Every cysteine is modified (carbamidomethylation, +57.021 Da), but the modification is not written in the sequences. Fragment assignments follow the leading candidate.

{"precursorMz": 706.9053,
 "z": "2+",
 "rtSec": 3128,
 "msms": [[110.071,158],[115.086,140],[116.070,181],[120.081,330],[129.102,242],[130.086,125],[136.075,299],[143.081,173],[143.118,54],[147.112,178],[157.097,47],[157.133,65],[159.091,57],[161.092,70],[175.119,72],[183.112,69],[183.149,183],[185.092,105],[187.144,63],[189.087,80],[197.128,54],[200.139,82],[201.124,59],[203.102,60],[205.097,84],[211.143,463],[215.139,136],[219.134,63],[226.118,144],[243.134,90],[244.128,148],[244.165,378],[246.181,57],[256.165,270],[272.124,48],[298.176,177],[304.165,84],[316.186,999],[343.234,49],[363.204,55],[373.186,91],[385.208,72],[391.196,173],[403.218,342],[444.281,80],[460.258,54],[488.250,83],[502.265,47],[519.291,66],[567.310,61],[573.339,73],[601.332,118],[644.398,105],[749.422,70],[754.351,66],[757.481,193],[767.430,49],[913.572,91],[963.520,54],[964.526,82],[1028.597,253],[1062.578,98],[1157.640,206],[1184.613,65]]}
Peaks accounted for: 244.165 is y2; 256.165 is b3; 1028.597 is y10; 129.102 is y1-H2O; 1157.640 is y11; 757.481 is y7; 147.112 is y1; 298.176 is internal TVP; 143.081 is b2; 115.086 is a2; 130.086 is y1-NH3; 644.398 is y6; 913.572 is y9; 444.281 is y4; 385.208 is b4; 343.234 is y3; 272.124 is internal N[+0.9840]GV
Best candidate: AALEN[+0.9840]GVLTVTVPK
Est. probability: 90%
Formula: C63H109N15O21 | Precursor mass error: +2.7 ppm | Intensity explained: 32% | Backbone bonds with an ion: 10 of 13 | Neutral mass: 1411.796 Da | Order not shown by the fragments: G6-V7, T9-V10

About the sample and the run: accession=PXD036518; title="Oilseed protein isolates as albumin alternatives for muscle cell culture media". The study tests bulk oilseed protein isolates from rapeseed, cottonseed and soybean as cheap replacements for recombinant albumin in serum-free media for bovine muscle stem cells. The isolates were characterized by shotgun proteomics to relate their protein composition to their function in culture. Conditions of this sample: organism: Brassica napus; material: rapeseed protein isolate; extract: alkaline extraction, acid precipitation, soluble at pH 7.2, ultrafiltration 3 kDa. The peptides come from proteins digested with trypsin. MS/MS on Orbitrap Exploris 480, fragmentation by HCD.